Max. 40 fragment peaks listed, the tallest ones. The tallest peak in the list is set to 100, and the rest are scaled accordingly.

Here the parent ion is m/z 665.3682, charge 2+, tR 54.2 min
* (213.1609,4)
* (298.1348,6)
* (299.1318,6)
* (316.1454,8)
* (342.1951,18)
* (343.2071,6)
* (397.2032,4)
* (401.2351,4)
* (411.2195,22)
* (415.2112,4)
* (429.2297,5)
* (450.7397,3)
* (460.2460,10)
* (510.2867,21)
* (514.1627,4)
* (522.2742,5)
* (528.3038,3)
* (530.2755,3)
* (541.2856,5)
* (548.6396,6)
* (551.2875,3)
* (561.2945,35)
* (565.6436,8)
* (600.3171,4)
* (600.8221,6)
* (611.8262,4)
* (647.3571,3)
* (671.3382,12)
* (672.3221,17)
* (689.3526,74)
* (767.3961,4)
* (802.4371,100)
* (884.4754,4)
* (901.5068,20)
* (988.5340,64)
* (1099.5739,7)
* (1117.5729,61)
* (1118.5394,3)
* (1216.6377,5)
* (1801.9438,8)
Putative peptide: LVESVIQTAVDR
Reliability: 99%
Molecular formula: C57H100N16O20
Monoisotopic mass: 1328.7300 Da
Share of listed intensity explained: 86%
Bonds covered: 8 of 11
Species: Bos taurus
Measured neutral mass: 1328.722 Da
Residues the ladder does not order: A9-R12
Ions assigned: y7 802.4371, y6 689.3526, y9 988.5340, y10 1117.5729, y5 561.2945, b4-H2O 411.2195, b5-H2O 510.2867, y8 901.5068, b3 342.1951, y6-NH3 672.3221, y6-H2O 671.3382, y4 460.2460, internal-VES 316.1454, y10-H2O 1099.5739, internal-VES-H2O 298.1348, b4 429.2297, y11 1216.6377, y8-NH3 884.4754, b2 213.1609, y11-NH3^2+ 600.3171, a4 401.2351, b5 528.3038

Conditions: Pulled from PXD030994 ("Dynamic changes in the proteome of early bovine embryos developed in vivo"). The sample was taken from Bos taurus. Embryo pools lysed, reduced, alkylated and Trypsin/LysC digested with PreOmics iST kit; one embryo-equivalent (~300 ng) on Aurora C18 nanoLC column, 120 min gradient, timsTOF Pro DDA-PASEF; spectral counting quantification. Conditions of this sample: strain: Holstein (donor dams); material: pooled embryos; setting: developed in vivo; time: blastocyst. Digestion was done with trypsin. The mass spectrometer used for acquisition was timsTOF Pro.